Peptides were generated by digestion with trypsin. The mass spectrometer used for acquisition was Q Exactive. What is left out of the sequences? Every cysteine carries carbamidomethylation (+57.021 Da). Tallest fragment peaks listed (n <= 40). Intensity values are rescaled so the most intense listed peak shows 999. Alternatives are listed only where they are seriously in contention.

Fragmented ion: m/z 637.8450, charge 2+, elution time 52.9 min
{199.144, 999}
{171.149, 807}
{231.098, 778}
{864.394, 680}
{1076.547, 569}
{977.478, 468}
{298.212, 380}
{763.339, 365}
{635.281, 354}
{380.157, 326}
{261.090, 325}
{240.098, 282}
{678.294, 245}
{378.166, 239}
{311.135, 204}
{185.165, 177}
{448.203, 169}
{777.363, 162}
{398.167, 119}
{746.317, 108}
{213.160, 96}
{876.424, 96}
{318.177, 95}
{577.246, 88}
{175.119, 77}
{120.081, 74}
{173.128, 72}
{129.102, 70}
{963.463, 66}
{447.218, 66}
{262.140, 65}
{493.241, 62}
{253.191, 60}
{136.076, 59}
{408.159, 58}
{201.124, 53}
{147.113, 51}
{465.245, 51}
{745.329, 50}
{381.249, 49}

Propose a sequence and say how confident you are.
{"VVVLSVTEGEDK": "very high, 99%"}

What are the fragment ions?
129.102 = y1-H2O | 147.113 = y1 | 171.149 = a2 | 173.128 = internal LS-CO | 185.165 = internal VL-CO | 199.144 = b2 | 201.124 = internal LS | 213.160 = internal VL | 231.098 = internal TE | 262.140 = y2 | 298.212 = b3 | 448.203 = y4 | 577.246 = y5 | 678.294 = y6 | 777.363 = y7 | 864.394 = y8 | 977.478 = y9 | 1076.547 = y10

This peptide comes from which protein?
Hydrogenase maturation factor HypB (LMG27198_16000, A0A9W6GT76, Methylocystis echinoides), residues 154 to 165; number of other genes with the same peptide: 1.